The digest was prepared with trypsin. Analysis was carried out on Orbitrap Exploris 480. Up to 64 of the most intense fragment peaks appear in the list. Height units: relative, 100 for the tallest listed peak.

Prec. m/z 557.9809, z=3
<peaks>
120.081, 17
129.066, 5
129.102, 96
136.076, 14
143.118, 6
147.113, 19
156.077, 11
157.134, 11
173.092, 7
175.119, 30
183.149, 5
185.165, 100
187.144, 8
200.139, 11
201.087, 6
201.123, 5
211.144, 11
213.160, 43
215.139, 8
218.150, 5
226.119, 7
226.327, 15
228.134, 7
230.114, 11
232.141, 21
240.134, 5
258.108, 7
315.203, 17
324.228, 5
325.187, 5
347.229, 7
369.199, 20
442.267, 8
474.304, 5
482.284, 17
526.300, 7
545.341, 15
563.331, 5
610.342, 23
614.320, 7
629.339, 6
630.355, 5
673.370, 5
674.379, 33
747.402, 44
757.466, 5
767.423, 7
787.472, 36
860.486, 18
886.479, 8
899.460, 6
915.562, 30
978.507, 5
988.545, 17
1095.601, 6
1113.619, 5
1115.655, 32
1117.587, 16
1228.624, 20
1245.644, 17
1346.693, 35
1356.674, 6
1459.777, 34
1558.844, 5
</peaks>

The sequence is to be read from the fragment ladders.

Precursor m/z 557.9809, charge 3+, neutral mass 1670.921 Da.

y series, C-terminal end first, starting from the mass of water plus a proton (19.018):
y1 175.119: +156.101 = R
y2 232.141: +57.022 = G
y3 369.199: +137.058 = H
y4 482.284: +113.085 = L/I
y5 610.342: +128.058 = Q
y6 747.402: +137.060 = H
y7 860.486: +113.084 = L/I
y8 988.545: +128.059 = Q
y9 1117.587: +129.042 = E
y10 1245.644: +128.057 = Q
y11 1346.693: +101.049 = T
y12 1459.777: +113.084 = L/I
y13 1558.844: +99.067 = V
Mass difference, last y ion to MH+: 113.08 = L/I

Calculated mass 1670.922 Da; matched peptide LVLTQEQLHQLHGR. The steps do not tell L from I, so the letters chosen there are not shown by the ladders.

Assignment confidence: almost certain
Fragment matches: y1+ at 175.119, a2+ at 185.165, LT-CO internal at 187.144, b2+ at 213.160, LT internal at 215.139, TQ internal at 230.114, y2+ at 232.141, QE internal at 258.108, y3+ at 369.199, VLTQ internal at 442.267, y4+ at 482.284, y5+ at 610.342, y10-H2O++ at 614.320, y6+ at 747.402, y7+ at 860.486, y8+ at 988.545, y9+ at 1117.587, y10-NH3+ at 1228.624, y10+ at 1245.644, y11+ at 1346.693, y12+ at 1459.777, y13+ at 1558.844
Further peaks fit a co-eluting peptide: QVVNFGPGPAK/2 at m/z 557.31, with y1+ at 147.113, y2+ at 218.150, b2+ at 228.134, y3+ at 315.203, y6+ at 526.300, y7+ at 673.370, y9+ at 886.479